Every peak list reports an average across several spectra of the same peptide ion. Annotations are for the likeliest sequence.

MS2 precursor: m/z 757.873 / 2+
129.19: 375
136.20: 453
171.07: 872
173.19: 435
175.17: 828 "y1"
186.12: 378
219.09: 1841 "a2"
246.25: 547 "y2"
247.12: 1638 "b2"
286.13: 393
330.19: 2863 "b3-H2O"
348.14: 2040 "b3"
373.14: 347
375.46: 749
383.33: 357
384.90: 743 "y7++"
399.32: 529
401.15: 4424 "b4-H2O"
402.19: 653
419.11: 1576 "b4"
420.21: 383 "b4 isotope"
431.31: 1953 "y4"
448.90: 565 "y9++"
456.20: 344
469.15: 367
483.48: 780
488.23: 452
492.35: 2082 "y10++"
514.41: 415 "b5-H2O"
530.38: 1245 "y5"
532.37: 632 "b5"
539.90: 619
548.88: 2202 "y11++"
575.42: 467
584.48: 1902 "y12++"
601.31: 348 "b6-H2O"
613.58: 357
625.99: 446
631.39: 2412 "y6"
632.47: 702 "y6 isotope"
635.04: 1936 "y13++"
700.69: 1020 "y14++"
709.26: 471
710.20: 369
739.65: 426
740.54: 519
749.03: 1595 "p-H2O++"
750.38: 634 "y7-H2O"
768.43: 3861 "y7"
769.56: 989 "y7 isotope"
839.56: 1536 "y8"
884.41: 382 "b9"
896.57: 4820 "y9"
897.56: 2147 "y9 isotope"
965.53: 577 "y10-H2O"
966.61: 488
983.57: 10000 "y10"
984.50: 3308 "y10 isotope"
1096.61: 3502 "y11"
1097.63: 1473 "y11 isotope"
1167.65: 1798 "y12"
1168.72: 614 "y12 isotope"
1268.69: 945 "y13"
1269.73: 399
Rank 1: DMTALSGAHTVGQAR
ID confidence: 0.99
Alternative assignments: none
Mods: none
Formula: C61H103N21O22S
Calculated monoisotopic mass: 1513.7307 Da
Order not shown by the fragments: G12-Q13

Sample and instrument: The sample under study is from Zea mays. Precursors were fragmented using HCD. Fragment masses are of low resolution, good to about 0.5 m/z.